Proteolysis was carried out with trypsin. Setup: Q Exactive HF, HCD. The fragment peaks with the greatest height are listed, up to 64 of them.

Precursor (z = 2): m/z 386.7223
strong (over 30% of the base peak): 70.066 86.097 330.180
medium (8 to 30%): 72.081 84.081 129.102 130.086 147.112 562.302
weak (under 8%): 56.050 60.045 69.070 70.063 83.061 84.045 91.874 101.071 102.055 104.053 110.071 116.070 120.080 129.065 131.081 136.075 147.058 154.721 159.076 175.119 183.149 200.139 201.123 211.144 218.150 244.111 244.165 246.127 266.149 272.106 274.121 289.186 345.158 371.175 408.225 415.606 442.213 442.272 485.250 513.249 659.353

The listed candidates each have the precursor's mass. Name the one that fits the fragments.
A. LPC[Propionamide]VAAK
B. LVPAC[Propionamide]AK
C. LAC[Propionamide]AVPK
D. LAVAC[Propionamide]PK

A
Series b and y, matched ions: 7 for A, 4 for B, 4 for C and 4 for D.

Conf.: 0.95
Peak labels:
70.07 immonium P
72.08 immonium V
84.08 immonium K-NH3
86.10 immonium L/I
129.10 y1-H2O
130.09 y1-NH3
147.11 y1
183.15 a2
200.14 y2-H2O
201.12 y2-NH3
211.14 b2
218.15 y2
244.11 internal-PC[Propionamide]-CO
246.13 internal-C[Propionamide]V-CO
272.11 internal-PC[Propionamide]
274.12 internal-C[Propionamide]V
289.19 y3
330.18 y6^2
345.16 internal-C[Propionamide]VA
371.18 internal-PC[Propionamide]V
442.21 internal-PC[Propionamide]VA
513.25 internal-PC[Propionamide]VAA
562.30 y5
659.35 y6